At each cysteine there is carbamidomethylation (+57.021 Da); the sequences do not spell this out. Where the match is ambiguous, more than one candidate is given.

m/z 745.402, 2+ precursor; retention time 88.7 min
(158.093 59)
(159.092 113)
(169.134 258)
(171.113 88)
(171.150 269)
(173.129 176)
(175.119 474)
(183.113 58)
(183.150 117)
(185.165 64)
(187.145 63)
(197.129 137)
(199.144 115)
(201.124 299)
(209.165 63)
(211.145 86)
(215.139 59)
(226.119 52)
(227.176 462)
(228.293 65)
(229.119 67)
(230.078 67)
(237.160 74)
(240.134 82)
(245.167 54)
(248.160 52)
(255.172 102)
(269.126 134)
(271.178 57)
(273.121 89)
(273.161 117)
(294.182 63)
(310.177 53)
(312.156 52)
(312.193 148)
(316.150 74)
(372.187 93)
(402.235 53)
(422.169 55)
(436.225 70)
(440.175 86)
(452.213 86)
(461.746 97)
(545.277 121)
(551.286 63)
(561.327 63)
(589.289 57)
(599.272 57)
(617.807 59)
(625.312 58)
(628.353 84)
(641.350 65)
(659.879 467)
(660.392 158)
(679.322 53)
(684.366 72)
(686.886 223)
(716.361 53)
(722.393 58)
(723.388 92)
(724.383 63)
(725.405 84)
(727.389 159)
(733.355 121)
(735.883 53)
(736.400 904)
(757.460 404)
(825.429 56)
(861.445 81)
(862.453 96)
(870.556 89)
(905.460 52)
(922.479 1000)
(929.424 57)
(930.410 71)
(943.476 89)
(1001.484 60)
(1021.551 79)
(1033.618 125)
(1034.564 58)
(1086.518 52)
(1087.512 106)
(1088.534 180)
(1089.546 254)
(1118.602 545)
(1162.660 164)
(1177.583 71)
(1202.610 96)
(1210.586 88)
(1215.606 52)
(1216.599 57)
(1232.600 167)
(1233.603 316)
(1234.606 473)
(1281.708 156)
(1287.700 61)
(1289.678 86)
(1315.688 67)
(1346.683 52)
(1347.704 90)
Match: [Acetyl]-EREYLPLSTALR
Match confidence: 30%
Matched peaks:
- 158.09: y(1)-NH3
- 175.12: y(1)
- 271.18: y(2)-NH3
- 440.18: b(3)-NH3
- 659.88: y(11)++
- 660.39: y(6)
- 733.36: b(5)
- 736.40: prec-H2O++
- 757.46: y(7)
- 870.56: y(8)
- 943.48: b(7)
- 1033.62: y(9)
- 1162.66: y(10)
- 1202.61: b(10)
- 1287.70: a(11)
- 1315.69: b(11)

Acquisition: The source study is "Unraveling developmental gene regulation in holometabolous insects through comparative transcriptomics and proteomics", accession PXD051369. The sample comes from Bombyx mori. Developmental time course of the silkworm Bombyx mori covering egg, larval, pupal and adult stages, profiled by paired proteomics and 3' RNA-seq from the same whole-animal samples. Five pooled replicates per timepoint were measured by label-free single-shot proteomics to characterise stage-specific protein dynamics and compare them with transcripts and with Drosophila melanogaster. Conditions of this sample: material: whole animal; time: pupa, day 3 post-pupation; stage: pupa. Proteolysis: trypsin. Fragmentation: HCD; instrument: Orbitrap Exploris 480.